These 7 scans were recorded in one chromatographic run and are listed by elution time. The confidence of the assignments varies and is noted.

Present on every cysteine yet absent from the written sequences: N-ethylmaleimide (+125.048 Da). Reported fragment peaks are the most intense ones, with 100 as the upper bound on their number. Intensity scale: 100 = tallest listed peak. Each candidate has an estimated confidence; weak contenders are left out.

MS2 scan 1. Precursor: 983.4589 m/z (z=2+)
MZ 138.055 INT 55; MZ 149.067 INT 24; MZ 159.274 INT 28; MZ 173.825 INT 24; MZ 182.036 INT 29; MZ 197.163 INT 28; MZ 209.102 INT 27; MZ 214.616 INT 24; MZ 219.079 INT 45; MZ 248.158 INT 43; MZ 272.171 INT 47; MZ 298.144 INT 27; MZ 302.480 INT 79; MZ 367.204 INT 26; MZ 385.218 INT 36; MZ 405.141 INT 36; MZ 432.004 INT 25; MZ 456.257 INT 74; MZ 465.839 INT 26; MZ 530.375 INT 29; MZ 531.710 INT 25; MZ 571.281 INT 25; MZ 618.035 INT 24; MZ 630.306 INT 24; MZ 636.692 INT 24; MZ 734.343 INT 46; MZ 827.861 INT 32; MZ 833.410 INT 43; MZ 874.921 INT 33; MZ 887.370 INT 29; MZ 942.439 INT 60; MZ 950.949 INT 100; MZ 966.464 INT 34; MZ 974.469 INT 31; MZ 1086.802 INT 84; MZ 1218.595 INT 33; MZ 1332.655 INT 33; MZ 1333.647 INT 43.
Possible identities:
* AM(+15.99)ADEVNEKQVYDAHTK selected as M+1 | 0.95
Cleavages seen: 10 of 16
Order not shown by the fragments: A1-M2, A3-D4, E5-V6, E8-Q10, T16-K17
Fragment ions: y_2 at 248.158; y_3 at 385.218; y_4 at 456.257; y_5 at 571.281; y_6 at 734.343; y_7 at 833.410; y_10 at 1218.595; y_11 at 1332.655; b_2 at 219.079; b_4 at 405.141; y_3-H2O at 367.204; precursor-CH4SO^2 at 950.949; y_11 iso1 at 1333.647

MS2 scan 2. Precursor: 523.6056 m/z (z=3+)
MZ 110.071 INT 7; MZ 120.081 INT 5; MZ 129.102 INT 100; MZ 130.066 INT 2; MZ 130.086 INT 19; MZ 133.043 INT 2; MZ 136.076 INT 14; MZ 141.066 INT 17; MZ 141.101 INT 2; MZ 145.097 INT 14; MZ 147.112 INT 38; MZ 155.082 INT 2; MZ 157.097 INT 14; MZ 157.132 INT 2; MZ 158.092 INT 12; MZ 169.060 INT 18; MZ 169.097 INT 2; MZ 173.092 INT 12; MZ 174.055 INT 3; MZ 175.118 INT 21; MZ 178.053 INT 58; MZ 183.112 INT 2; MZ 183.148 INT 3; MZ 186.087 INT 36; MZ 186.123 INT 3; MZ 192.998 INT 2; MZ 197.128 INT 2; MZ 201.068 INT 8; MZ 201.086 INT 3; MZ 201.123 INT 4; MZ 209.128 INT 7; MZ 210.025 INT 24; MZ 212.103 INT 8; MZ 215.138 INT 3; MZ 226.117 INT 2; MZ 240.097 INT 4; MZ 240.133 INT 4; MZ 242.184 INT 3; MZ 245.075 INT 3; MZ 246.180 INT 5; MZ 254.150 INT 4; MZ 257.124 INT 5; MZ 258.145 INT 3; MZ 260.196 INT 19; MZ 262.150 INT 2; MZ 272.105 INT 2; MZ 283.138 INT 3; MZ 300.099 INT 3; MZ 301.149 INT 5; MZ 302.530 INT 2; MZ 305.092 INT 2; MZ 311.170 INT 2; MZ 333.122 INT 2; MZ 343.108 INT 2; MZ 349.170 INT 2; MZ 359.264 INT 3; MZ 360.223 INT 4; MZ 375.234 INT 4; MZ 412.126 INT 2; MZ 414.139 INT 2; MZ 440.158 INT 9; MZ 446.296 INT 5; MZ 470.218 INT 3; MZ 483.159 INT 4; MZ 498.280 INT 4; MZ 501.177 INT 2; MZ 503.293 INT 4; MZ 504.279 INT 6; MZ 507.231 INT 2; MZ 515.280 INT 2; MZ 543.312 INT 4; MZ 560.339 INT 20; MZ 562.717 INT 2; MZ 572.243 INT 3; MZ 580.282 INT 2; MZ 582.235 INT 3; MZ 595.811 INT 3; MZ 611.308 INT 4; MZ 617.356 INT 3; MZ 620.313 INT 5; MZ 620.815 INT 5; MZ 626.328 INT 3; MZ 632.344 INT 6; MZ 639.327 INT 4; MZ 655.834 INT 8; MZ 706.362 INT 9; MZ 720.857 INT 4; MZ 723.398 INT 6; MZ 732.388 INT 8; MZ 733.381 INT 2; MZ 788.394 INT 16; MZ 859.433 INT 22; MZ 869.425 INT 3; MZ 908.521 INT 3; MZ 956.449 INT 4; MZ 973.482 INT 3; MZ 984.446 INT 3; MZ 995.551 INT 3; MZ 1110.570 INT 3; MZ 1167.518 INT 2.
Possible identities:
* GVTAEDSGKYSINVK selected as M+1 | 0.99
Cleavages seen: 11 of 14
From protein: Myomesin 2 (Myom2, A0A8I6AC90)
Order not shown by the fragments: G1-V2, G8-K9, S11-I12
Fragment ions: y_1 at 147.112; y_2 at 246.180; y_3 at 360.223; y_5 at 560.339; y_6 at 723.398; y_8 at 908.521; y_9 at 995.551; y_9^2 at 498.280; y_10 at 1110.570; y_11^2 at 620.313; y_12^2 at 655.834; y_13^2 at 706.362; b_2 at 157.097; b_3 at 258.145; y_1-NH3 at 130.086; y_5-NH3 at 543.312; y_11-H2O^2 at 611.308; b_3-H2O at 240.133; b_4-H2O at 311.170; a_2 at 129.102; imm(Y) at 136.076; y_11^2 iso1 at 620.815

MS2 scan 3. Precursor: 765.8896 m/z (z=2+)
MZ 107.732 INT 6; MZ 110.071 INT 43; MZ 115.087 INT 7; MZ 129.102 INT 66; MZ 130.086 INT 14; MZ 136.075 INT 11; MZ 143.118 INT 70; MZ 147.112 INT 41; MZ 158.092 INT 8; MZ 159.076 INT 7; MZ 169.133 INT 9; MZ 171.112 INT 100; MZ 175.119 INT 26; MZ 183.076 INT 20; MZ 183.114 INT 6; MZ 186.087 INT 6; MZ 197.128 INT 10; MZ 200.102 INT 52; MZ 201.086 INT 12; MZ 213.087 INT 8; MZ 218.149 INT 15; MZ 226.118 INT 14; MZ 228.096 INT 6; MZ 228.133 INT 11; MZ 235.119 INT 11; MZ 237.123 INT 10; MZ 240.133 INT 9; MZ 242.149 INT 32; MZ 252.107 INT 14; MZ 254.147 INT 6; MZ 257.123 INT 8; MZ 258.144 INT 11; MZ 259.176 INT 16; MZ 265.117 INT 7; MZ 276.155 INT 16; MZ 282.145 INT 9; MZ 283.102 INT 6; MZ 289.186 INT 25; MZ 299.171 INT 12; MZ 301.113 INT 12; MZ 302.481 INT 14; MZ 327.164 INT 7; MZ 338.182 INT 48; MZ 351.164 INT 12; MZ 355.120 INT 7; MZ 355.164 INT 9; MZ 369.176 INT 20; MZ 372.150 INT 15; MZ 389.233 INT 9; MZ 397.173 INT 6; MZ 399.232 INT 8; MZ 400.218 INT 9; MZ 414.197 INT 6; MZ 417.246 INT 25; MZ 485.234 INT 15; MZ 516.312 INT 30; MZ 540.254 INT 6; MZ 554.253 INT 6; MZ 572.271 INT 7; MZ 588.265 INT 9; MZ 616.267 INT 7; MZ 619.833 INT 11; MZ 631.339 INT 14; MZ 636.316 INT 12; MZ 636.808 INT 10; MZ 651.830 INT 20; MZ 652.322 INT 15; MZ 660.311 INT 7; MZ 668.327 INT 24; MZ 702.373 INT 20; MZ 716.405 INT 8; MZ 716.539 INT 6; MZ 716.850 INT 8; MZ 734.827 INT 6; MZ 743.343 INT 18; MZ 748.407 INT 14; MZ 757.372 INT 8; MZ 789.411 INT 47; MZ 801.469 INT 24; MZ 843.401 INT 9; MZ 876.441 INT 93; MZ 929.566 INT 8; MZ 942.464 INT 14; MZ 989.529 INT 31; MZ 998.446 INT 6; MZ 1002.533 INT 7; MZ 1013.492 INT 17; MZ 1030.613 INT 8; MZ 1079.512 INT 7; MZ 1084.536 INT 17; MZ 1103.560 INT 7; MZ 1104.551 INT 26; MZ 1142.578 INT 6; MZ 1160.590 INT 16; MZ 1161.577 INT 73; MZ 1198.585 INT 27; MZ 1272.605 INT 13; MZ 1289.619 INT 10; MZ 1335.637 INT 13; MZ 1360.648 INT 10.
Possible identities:
* AVAQGN(+0.98)LSSADVQAAK | 0.95
Error: -2.5 ppm
Cleavages seen: 14 of 15
From protein: Cytochrome b-c1 complex subunit 2, mitochondrial (Uqcrc2, P32551)
Order not shown by the fragments: A1-V2
Fragment ions: y_1 at 147.112; y_2 at 218.149; y_3 at 289.186; y_4 at 417.246; y_5 at 516.312; y_6 at 631.339; y_7 at 702.373; y_8 at 789.411; y_9 at 876.441; y_10 at 989.529; y_11 at 1104.551; y_12 at 1161.577; y_13 at 1289.619; y_14 at 1360.648; b_2 at 171.112; b_3 at 242.149; y_1-H2O at 129.102; y_1-NH3 at 130.086; y_4-H2O at 399.232; y_4-NH3 at 400.218; y_13-NH3 at 1272.605; y_13-H2O^2 at 636.316; y_13-NH3^2 at 636.808; b_11-NH3 at 998.446; a_2 at 143.118; precursor-NH3^2 at 757.372; internal QG-CO at 158.092; internal SA at 159.076; internal QG at 186.087; internal AQ at 200.102; internal VQ at 228.133; internal AQG at 257.123; internal VAQ at 299.171; internal QGN(+0.98) at 301.113; internal AQGN(+0.98) at 372.150; internal QGN(+0.98)L at 414.197

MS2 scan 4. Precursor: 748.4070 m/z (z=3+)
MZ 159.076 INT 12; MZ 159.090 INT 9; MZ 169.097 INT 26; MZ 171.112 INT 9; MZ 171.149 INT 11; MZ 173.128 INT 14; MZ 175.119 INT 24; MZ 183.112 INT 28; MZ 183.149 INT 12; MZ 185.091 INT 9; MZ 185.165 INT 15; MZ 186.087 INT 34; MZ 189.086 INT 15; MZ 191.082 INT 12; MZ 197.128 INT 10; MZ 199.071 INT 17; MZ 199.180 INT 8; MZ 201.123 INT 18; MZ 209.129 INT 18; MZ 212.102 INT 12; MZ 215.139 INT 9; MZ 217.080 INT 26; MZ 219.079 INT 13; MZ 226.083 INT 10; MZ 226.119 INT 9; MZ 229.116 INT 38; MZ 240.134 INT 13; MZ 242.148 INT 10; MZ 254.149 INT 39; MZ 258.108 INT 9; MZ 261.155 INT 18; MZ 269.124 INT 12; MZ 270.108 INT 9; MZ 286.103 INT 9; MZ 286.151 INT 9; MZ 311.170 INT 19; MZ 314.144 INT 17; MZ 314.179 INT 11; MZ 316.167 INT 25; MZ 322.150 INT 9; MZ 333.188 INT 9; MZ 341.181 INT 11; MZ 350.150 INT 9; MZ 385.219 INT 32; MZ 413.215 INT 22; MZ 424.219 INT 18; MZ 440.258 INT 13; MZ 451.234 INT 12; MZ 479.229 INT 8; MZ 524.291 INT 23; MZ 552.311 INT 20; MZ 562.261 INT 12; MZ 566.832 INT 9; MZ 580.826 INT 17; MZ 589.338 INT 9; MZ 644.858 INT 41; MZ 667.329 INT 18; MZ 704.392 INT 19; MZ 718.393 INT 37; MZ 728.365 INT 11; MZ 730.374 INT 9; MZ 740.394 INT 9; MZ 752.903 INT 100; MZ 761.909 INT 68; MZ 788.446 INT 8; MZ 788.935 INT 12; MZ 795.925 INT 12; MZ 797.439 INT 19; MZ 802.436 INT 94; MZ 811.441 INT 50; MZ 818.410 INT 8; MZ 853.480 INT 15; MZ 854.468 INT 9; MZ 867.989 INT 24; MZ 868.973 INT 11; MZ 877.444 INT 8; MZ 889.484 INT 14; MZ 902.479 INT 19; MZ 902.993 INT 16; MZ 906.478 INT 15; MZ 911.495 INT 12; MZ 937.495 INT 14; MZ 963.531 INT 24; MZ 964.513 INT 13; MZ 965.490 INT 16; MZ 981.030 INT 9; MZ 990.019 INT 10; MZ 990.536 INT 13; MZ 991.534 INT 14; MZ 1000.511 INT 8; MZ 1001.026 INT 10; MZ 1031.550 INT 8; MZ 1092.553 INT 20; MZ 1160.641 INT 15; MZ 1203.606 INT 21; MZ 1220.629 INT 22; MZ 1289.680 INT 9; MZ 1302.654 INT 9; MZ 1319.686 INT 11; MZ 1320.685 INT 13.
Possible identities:
* LIDRLNQHGIQFSVISSSEV selected as M+1 | 0.90
Cleavages seen: 10 of 19
From protein: Saccharopine dehydrogenase-like oxidoreductase (Sccpdh, Q6AY30)
Order not shown by the fragments: L1-Q7, S17-V20
Fragment ions: b_7 at 853.480; b_8 at 990.536; b_9^2 at 524.291; b_10 at 1160.641; b_10^2 at 580.826; b_11^2 at 644.858; b_12^2 at 718.393; b_13^2 at 761.909; b_14^2 at 811.441; b_15^2 at 867.989; b_16^2 at 911.495; y_2-H2O at 229.116; b_13-H2O^2 at 752.903; b_14-H2O^2 at 802.436; b_16-H2O^2 at 902.479; b_16-NH3^2 at 902.993; b_18-NH3^2 at 990.019; a_2 at 199.180; internal IDR at 385.219; b_8 iso1 at 991.534

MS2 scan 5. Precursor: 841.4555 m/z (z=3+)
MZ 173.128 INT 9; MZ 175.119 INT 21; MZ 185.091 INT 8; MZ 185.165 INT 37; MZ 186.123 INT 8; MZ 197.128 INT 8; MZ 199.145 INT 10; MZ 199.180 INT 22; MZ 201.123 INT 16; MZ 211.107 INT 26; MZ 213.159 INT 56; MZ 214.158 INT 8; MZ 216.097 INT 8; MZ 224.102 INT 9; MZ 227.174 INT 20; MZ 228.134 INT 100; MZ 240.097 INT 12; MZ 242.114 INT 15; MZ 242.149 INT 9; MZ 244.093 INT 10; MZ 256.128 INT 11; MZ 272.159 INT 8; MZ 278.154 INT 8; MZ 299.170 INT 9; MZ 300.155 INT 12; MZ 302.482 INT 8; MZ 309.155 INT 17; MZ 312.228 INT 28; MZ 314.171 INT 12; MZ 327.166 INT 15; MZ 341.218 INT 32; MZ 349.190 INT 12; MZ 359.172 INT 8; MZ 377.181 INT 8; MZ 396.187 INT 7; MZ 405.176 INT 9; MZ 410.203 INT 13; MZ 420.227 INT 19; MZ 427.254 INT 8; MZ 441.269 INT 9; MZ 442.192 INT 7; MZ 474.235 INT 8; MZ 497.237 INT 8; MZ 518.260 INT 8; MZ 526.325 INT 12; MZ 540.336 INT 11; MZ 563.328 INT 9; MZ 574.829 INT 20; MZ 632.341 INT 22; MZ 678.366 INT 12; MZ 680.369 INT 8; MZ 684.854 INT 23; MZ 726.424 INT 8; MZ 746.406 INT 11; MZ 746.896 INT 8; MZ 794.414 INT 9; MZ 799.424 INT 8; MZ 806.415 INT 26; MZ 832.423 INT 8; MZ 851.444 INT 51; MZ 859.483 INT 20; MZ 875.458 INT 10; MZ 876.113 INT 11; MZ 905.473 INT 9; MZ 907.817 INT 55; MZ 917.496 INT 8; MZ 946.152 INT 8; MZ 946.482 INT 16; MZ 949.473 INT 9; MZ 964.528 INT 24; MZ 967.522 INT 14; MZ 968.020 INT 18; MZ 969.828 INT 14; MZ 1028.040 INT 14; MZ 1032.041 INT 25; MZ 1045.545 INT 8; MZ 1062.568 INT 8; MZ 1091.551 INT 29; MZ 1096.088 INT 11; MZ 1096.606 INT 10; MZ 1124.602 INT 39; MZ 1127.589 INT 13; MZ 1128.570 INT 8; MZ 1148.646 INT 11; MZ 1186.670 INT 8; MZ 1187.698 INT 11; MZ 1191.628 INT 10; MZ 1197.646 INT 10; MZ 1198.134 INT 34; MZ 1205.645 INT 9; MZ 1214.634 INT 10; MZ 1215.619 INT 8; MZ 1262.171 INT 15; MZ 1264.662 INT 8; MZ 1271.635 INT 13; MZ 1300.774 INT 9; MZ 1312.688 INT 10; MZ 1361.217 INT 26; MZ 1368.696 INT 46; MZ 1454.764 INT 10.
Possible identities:
* LVVVDISPAGTTPGSYLGNFIAAMK selected as M+1 | 0.99
Cleavages seen: 13 of 24
Order not shown by the fragments: L1-V2, V4-D5, I6-T12, N19-I21, M24-K25
Fragment ions: y_2 at 278.154; y_3 at 349.190; y_4 at 420.227; y_7 at 794.414; y_8 at 851.444; y_9 at 964.528; y_10 at 1127.589; y_11 at 1214.634; y_12 at 1271.635; y_13 at 1368.696; y_13^2 at 684.854; b_2 at 213.159; b_3 at 312.228; b_5 at 526.325; a_2 at 185.165; internal PGS-H2O at 224.102; internal PGS at 242.114; internal SPA at 256.128; internal TTP at 300.155; internal VVD at 314.171; internal PAGT at 327.166; internal PGSY at 405.176; internal VVDI at 427.254; internal PGSYL at 518.260

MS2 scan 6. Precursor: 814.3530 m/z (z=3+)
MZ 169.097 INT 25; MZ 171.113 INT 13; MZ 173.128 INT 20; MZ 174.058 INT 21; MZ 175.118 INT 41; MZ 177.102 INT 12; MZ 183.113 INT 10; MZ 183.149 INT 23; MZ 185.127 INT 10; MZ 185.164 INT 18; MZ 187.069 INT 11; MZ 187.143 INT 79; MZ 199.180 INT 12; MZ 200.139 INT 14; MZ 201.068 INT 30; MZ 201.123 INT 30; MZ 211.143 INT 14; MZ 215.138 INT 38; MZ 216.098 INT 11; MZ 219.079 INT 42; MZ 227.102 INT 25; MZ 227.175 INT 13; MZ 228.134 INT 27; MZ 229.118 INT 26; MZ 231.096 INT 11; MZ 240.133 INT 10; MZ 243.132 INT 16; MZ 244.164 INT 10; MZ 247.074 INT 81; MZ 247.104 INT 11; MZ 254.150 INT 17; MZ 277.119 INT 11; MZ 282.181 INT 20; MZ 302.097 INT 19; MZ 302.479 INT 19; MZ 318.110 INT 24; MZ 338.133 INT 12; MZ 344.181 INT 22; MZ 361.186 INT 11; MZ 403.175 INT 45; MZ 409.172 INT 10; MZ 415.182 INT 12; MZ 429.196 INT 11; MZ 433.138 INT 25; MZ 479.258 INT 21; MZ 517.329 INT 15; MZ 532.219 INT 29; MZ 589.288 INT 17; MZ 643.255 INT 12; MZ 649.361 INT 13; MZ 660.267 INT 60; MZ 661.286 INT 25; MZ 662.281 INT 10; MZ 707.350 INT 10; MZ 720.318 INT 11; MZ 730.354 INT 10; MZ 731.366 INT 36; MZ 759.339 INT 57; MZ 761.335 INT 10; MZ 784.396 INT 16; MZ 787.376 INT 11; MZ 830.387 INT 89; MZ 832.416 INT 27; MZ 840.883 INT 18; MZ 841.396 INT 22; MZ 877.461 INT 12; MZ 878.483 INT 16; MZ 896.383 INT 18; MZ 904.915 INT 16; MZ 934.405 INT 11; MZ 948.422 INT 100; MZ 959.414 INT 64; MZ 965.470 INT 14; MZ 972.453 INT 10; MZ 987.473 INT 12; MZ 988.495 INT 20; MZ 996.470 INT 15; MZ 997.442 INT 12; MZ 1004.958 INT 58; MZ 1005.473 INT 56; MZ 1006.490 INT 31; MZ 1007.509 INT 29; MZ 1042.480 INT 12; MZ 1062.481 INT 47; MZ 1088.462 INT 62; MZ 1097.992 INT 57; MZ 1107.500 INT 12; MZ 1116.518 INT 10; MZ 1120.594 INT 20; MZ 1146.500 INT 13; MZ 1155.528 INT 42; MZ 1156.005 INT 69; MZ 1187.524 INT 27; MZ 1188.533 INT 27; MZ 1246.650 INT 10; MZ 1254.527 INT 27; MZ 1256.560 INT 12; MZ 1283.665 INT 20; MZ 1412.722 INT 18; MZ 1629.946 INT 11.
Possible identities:
* MDADLSQLQTEVEEAVQECR and a sodium ion in place of a proton (+21.982 Da), position not fixed by the fragments | 0.90
Fragment ions: y_1 at 175.118; y_2 at 403.175; y_3 at 532.219; y_4 at 660.267; y_5 at 759.339; y_6 at 830.387; y_7 at 959.414; y_8 at 1088.462; y_9 at 1187.524; y_11^2 at 720.318; y_13^2 at 840.883; y_14^2 at 904.915; y_15^2 at 948.422; y_16^2 at 1004.958; y_17^2 at 1062.481; y_18^2 at 1097.992; y_19^2 at 1155.528; b_2 at 247.074; b_3 at 318.110; b_4 at 433.138; b_11 at 1254.527; y_4-NH3 at 643.255; y_14-NH3^2 at 896.383; y_16-NH3^2 at 996.470; y_19-H2O^2 at 1146.500; a_2 at 219.079; internal AV at 171.113; internal LS-CO at 173.128; internal LS-H2O at 183.113; internal DA at 187.069; internal VQ-CO at 200.139; internal LS at 201.123; internal SQ at 216.098; internal VQ at 228.134; internal DL at 229.118; internal DAD at 302.097; internal DADL at 415.182; internal VEEA at 429.196; y_9 iso1 at 1188.533

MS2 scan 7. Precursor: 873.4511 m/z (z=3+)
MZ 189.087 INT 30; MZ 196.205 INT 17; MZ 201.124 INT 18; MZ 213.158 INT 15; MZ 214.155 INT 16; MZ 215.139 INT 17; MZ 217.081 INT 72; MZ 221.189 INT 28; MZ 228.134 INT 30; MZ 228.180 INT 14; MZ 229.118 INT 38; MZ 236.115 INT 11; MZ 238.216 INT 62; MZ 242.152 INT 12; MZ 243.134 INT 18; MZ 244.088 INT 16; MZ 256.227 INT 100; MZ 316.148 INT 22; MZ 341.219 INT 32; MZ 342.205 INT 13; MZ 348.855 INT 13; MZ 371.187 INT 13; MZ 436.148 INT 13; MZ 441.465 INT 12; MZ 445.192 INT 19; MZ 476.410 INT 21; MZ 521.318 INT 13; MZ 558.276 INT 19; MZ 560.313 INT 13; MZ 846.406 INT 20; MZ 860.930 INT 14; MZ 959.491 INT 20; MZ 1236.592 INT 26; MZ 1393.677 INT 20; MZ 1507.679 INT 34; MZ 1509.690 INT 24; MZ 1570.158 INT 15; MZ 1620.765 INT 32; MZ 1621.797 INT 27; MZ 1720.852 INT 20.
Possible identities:
* SEVELVQIVIDGVN(+0.98)YLVDCEKK | 0.40
Fragment ions: y_6 at 846.406; y_7 at 959.491; y_11 at 1393.677; y_13 at 1621.797; y_14 at 1720.852; y_14^2 at 860.930; b_2 at 217.081; b_3 at 316.148; b_4 at 445.192; b_5 at 558.276; b_21^2 at 1236.592; a_2 at 189.087; internal LVQ at 341.219; internal VEL at 342.205

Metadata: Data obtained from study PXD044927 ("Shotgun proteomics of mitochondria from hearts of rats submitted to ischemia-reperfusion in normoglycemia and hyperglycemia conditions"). Source species: Rattus norvegicus. Study of how hyperglycemia affects heart sensitivity to ischemia-reperfusion. Isolated rat hearts were perfused ex vivo with normoglycemic or hyperglycemic Krebs-Henseleit buffer and submitted to ischemia-reperfusion, and cardiac mitochondria were analysed by label-free shotgun proteomics. Experimental condition: material: cardiac mitochondria; treatment: ex vivo ischemia-reperfusion; medium: hyperglycemic Krebs-Henseleit buffer. Protein cleavage by trypsin. The data come from Q Exactive HF.